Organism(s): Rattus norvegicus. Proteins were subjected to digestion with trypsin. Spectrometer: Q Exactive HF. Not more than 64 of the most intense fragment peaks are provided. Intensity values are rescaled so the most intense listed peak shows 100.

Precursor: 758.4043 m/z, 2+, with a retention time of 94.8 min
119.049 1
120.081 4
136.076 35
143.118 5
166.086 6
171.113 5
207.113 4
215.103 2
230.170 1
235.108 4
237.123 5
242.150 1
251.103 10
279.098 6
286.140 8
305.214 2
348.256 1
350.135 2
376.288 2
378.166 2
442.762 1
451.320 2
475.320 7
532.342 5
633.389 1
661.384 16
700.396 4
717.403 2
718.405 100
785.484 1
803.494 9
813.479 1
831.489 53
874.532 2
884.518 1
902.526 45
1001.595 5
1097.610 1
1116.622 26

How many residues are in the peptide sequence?
12 amino acid residues.

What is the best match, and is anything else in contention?
(tmtpro)-VAGEGLAVDYAF (confidence 99%)

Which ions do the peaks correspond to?
F immonium 120.081 | Y immonium 136.076 | int GL-CO 143.118 | y1 166.086 | int GL 171.113 | int YA-CO 207.113 | int VD 215.103 | int YA 235.108 | y2 237.123 | int GLA 242.150 | int DY-CO 251.103 | int DY 279.098 | int AVD 286.140 | intact tag 305.214 | int DYA 350.135 | a1 376.288 | int VDY 378.166 | b2 475.320 | b3 532.342 | a4 633.389 | b4 661.384 | b5-H2O 700.396 | b5 718.405 | a6 803.494 | b6-H2O 813.479 | b6 831.489 | a7 874.532 | b7-H2O 884.518 | b7 902.526 | b8 1001.595 | b9 1116.622